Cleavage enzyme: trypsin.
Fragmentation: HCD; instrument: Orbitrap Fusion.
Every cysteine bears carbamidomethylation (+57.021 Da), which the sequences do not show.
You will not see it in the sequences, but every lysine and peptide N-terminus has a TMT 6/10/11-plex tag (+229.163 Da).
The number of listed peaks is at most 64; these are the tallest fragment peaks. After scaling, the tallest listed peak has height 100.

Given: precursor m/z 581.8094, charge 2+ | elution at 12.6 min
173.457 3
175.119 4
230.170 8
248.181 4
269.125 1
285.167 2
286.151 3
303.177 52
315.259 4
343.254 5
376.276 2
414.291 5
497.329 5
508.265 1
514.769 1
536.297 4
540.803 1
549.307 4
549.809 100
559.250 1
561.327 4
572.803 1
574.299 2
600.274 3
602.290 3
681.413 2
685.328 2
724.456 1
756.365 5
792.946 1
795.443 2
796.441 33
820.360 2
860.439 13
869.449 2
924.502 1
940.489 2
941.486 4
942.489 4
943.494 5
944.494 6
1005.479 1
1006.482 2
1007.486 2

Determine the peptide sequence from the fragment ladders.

The precursor m/z of 581.8094 at charge 2+ translates to a neutral mass of 1161.604 Da.

The y series is read from the C-terminus and starts from water plus a proton (19.018):
y1 175.119: +156.101 = R
y2 303.177: +128.058 = Q
y(n) 602.290: +299.113 = a gap that this step does not resolve
y(n) 820.360: +218.070 = a gap that fits A + M(+15.99), or M + S (order open)
Step from the final y ion to the whole peptide (MH+): 342.25 = L/I with the terminal +229.16

b ladder (N-terminus first), start = proton (1.007):
b1 343.254: +342.247 = L/I with the terminal +229.16
b2 414.291: +71.037 = A
b3 561.327: +147.036 = M(+15.99)
b(n) 860.439: +299.112 = a gap that this step does not resolve
Final b -> MH+ less water: 284.16 = a gap that fits Q + R (order open)

So far the sequence reads LAM(+15.99)[gap 299.112]QR, with masses in place of the unread parts. Mass does not tell L from I, so L stands for either.

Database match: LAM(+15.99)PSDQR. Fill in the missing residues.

299.112 = PSD (calculated 299.112)
Whole peptide: calculated 1161.601 Da, measured 1161.604.

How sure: confident
Ion assignments: 175.119 -> y1, 230.170 -> intact tag, 285.167 -> y2-H2O, 286.151 -> y2-NH3, 303.177 -> y2, 315.259 -> a1, 343.254 -> b1, 414.291 -> b2, 497.329 -> b3-CH4SO, 549.809 -> precursor-CH4SO²⁺, 561.327 -> b3, 572.803 -> precursor-H2O²⁺, 602.290 -> y5, 681.413 -> b5-CH4SO, 685.328 -> y6-CH4SO, 756.365 -> y7-CH4SO, 796.441 -> b6-CH4SO, 820.360 -> y7, 860.439 -> b6, 924.502 -> b7-CH4SO